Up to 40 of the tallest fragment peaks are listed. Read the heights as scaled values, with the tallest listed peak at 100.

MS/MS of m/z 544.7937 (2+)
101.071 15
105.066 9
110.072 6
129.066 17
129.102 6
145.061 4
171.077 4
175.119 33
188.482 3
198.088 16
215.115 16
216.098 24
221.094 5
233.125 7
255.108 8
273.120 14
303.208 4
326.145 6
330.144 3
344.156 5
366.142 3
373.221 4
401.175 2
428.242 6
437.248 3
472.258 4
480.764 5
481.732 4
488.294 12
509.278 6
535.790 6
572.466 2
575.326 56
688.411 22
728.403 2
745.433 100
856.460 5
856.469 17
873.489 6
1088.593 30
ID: AGSQGLSANKR
ID confidence: 99%
PTMs: none
Share of listed intensity explained: 76%
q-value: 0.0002
Order not shown by the fragments: A8-K10
What each peak is: 101.071 [a2], 129.066 [b2], 145.061 [int GS], 175.119 [y1], 198.088 [b3-H2O], 216.098 [b3], 255.108 [int GSQ-H2O], 273.120 [int GSQ], 326.145 [b4-H2O], 330.144 [int GSQG], 344.156 [b4], 373.221 [y7++], 401.175 [b5], 428.242 [y8-H2O++], 437.248 [y8++], 480.764 [y9++], 488.294 [y4], 509.278 [y10++], 535.790 [precursor-H2O++], 575.326 [y5], 688.411 [y6], 728.403 [y7-NH3], 745.433 [y7], 856.460 [y8-NH3], 873.489 [y8]

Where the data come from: Digestion: trypsin. Instrument of acquisition: Orbitrap Fusion. These are deconvoluted peaks, so an ion of higher charge, the precursor included, can appear at its 1+ m/z.